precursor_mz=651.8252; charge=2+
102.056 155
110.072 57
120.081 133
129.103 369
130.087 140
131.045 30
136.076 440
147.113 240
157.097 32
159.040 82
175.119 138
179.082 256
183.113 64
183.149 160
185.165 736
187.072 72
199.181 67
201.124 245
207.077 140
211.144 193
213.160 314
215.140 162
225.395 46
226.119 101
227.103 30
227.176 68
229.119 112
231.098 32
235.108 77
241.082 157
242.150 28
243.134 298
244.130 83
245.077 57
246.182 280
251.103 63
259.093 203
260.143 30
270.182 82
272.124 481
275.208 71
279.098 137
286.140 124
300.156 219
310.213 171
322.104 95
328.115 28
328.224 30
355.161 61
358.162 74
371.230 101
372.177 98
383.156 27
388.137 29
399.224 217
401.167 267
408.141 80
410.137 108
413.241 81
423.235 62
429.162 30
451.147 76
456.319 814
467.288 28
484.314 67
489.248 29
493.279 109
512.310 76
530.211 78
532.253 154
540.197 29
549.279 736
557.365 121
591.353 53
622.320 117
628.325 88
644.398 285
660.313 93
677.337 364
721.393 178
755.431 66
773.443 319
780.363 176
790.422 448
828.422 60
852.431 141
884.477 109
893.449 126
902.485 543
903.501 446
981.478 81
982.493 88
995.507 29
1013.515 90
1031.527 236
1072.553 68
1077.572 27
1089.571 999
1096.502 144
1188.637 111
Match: [Carbamyl]-DLEEESTPIVK 85%; or anything else 15%
Calculated monoisotopic mass: 1301.6351 Da; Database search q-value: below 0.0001; Neutral mass: 1301.636 Da; Order not shown by the fragments: P8-I9
Fragment annotation:
y1+	147.113
y2+	246.182
y4+	456.319
y5+	557.365
y6+	644.398
y7+	773.443
y8+	902.485
y9+	1031.527
b1+	159.040
b2+	272.124
b3+	401.167
b4+	530.211
y1-H2O+	129.103
y1-NH3+	130.087
y5-H2O++	270.182
y7-H2O+	755.431
y8-H2O+	884.477
y9-H2O+	1013.515
b3-H2O+	383.156
a1+	131.045
a2+	244.130
STP internal	286.140
PIV internal	310.213
LEE internal	372.177
EEE internal	388.137
STPI internal	399.224
imm. E	102.056

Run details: The sample material stems from Mus musculus. The proteins underwent trypsin digestion. The method of fragmentation was HCD.